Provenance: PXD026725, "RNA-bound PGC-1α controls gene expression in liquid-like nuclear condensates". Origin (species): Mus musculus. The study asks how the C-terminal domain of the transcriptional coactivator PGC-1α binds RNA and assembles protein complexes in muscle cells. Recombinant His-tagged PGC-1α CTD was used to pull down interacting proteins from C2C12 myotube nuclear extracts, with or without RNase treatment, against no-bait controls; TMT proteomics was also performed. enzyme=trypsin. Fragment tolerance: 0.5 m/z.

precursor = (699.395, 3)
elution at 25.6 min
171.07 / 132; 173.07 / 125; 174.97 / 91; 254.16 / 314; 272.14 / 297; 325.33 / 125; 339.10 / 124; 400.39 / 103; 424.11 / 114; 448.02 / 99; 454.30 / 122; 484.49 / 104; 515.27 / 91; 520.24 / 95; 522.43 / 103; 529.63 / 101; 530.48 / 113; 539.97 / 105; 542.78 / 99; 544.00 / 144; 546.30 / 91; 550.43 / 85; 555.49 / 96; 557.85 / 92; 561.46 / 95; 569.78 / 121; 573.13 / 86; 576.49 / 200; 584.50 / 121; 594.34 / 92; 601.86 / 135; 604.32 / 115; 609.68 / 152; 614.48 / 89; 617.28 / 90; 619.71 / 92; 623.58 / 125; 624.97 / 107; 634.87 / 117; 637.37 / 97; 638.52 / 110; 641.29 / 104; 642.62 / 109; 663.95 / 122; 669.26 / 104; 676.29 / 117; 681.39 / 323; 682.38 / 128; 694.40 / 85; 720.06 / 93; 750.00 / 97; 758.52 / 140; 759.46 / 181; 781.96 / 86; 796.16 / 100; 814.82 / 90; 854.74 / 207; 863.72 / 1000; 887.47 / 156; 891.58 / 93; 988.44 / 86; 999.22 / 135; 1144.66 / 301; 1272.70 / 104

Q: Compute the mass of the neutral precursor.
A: Using (m/z − 1.00728) × 3, the mass is 2095.163 Da.

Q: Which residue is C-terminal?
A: Arginine, i.e. R.

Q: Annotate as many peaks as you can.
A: 863.72 [y15^2], 681.39 [a7], 254.16 [y2-H2O or b3-H2O], 1144.66 [y10], 272.14 [y2 or b3], 759.46 [y6], 887.47 [y7], 758.52 [y13^2], 999.22 [y18^2], 171.07 [b2], 641.29 [y5-NH3], 1272.70 [y11], 400.39 [y3], 720.06 [b14^2], 573.13 [y10^2], 694.40 [y12^2]

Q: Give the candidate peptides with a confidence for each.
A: VATVPIKDKGTVQTEEKPR
How sure: 0.99